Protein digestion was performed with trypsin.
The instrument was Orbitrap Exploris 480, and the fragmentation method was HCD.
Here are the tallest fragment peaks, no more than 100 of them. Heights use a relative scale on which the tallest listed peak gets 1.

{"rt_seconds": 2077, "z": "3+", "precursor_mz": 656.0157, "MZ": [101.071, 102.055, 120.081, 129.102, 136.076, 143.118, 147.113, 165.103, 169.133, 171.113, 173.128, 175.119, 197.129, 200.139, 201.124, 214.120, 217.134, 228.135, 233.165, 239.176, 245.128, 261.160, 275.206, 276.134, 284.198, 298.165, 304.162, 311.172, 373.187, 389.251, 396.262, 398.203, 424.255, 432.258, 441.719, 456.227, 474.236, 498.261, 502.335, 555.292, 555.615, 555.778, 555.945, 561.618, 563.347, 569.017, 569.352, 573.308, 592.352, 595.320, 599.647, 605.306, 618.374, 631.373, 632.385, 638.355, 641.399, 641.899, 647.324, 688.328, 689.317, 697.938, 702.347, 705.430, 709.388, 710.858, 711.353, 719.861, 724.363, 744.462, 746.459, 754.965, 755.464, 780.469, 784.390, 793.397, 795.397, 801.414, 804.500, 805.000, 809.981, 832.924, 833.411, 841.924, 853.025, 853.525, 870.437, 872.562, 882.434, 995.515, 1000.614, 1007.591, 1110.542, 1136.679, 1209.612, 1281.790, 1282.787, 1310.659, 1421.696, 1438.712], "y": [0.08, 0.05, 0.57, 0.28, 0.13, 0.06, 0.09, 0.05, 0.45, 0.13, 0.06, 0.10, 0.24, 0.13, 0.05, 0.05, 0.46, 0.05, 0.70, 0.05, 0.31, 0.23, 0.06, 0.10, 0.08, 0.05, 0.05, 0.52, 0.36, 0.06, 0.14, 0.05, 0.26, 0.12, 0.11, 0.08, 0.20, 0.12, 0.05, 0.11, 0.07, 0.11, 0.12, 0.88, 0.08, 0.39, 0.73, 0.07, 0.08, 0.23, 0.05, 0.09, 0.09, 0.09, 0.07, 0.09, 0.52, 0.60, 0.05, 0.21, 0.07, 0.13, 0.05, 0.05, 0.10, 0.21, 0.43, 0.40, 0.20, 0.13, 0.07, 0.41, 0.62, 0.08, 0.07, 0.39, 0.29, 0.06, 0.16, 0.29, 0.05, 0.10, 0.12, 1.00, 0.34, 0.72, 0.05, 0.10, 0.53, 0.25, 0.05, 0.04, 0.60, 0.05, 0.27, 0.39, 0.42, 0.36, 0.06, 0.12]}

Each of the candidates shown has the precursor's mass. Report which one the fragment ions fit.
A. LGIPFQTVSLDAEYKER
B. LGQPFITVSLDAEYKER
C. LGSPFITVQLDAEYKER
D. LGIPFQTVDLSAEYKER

D, that is, LGIPFQTVDLSAEYKER.

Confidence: confident, 99%
Labelled peaks: 101.071 -> immonium Q | 102.055 -> immonium E | 120.081 -> immonium F | 136.076 -> immonium Y | 143.118 -> a2 | 171.113 -> b2 | 175.119 -> y1 | 284.198 -> b3 | 298.165 -> y4^2 | 304.162 -> y2 | 373.187 -> internal-PFQ | 398.203 -> y6^2 | 432.258 -> y3 | 441.719 -> y7^2 | 474.236 -> internal-PFQT | 498.261 -> y8^2 | 555.778 -> y9^2 | 561.618 -> y14^3 | 595.320 -> y4 | 605.306 -> y10^2 | 647.324 -> y11-NH3^2 | 688.328 -> internal-PFQTVD | 710.858 -> y12-H2O^2 | 711.353 -> y12-NH3^2 | 719.861 -> y12^2 | 724.363 -> y5 | 784.390 -> y13-H2O^2 | 793.397 -> y13^2 | 795.397 -> y6 | 832.924 -> y14-H2O^2 | 833.411 -> y14-NH3^2 | 841.924 -> y14^2 | 882.434 -> y7 | 995.515 -> y8 | 1110.542 -> y9 | 1209.612 -> y10 | 1310.659 -> y11 | 1421.696 -> y12-NH3 | 1438.712 -> y12
Further peaks fit a co-eluting peptide: IFPVNLPALQKIEINKK (3+), giving 147.113 -> y1 | 261.160 -> b2 | 275.206 -> y2 | 389.251 -> y3 | 502.335 -> y4 | 631.373 -> y5 | 744.462 -> y6 | 872.562 -> y7 | 1000.614 -> y8 | 1281.790 -> y11